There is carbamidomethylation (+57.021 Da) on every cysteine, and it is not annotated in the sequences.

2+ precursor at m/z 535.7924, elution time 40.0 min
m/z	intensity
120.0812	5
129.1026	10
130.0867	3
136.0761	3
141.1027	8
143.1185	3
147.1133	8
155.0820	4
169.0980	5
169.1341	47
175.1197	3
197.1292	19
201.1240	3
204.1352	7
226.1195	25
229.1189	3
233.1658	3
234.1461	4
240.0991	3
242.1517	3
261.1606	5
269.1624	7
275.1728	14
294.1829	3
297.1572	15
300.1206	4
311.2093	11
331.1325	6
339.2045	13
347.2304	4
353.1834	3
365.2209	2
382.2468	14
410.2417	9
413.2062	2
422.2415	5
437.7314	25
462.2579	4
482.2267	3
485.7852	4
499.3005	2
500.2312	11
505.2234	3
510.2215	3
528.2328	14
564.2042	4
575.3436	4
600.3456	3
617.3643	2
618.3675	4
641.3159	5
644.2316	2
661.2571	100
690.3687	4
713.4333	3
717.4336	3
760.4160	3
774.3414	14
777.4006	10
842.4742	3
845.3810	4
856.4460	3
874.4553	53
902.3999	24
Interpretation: PVPSDIDISK, firm
Theoretical neutral mass: 1069.5655 Da; Explained intensity: 37%; Bonds covered: 8 of 9; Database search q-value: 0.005; Measured neutral mass: 1069.570 Da; Stretches of unproven order: P1-V2
Peak annotations: 129.1026 is y(1)-H2O+ | 130.0867 is y(1)-NH3+ | 147.1133 is y(1)+ | 169.1341 is a(2)+ | 197.1292 is b(2)+ | 234.1461 is y(2)+ | 294.1829 is b(3)+ | 300.1206 is PSD internal | 347.2304 is y(3)+ | 413.2062 is PSDI internal | 437.7314 is y(8)++ | 462.2579 is y(4)+ | 528.2328 is PSDID internal | 575.3436 is y(5)+ | 641.3159 is PSDIDI internal | 690.3687 is y(6)+ | 777.4006 is y(7)+ | 856.4460 is y(8)-H2O+ | 874.4553 is y(8)+

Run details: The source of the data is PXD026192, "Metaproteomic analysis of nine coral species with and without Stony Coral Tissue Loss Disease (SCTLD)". Experimental condition: organism: Diploria labyrinthiformis; material: coral nubbin (tissue with skeleton). Protease for the digest: trypsin. Data were collected on Orbitrap Fusion Lumos.